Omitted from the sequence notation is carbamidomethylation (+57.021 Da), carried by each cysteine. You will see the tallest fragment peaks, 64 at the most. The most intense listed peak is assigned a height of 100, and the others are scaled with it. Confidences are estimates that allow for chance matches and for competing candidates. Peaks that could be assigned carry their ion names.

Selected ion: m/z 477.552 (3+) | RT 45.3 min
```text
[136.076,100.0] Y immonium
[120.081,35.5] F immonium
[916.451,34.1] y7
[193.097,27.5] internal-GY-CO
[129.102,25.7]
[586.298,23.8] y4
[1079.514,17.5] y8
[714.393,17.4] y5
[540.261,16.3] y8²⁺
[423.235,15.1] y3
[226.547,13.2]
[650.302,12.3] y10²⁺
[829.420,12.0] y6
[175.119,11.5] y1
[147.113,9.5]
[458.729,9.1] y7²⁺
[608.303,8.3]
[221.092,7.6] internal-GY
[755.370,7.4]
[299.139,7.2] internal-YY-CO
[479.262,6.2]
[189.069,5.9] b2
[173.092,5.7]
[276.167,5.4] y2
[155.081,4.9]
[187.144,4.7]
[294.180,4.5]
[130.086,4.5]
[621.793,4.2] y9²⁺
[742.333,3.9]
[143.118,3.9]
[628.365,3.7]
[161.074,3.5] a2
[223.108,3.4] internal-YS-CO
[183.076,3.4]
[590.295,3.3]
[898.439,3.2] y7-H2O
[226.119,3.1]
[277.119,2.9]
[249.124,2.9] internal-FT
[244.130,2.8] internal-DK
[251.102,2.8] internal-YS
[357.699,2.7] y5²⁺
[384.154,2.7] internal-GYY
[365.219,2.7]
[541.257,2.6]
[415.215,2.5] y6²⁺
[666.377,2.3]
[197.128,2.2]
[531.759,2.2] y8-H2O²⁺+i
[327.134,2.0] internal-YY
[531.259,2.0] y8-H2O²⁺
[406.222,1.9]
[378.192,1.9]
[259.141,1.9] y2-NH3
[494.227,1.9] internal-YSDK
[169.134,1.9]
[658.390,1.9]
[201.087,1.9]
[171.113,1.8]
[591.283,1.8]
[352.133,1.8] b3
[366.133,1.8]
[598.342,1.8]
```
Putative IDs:
- MGYYSDKYFTR	0.99
Calculated monoisotopic mass: 1429.6336 Da | Protein's organism: Fervidobacterium pennivorans | Precursor neutral mass: 1429.634 Da | Order not fixed by the main ion series: none
Likely co-fragmented peptide: EAFENAFK, 2+, precursor 478.23. Ions: 147.113 is y1; 201.087 is b2; 294.180 is y2; 365.219 is y3; 479.262 is y4; 608.303 is y5; 755.370 is y6

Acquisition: Material from Fervidobacterium pennivorans DSM 9078 was analysed. Experimental condition: strain: DSM 9078; genome: CP003260. Protein cleavage by trypsin. These spectra were measured on Orbitrap Exploris 480.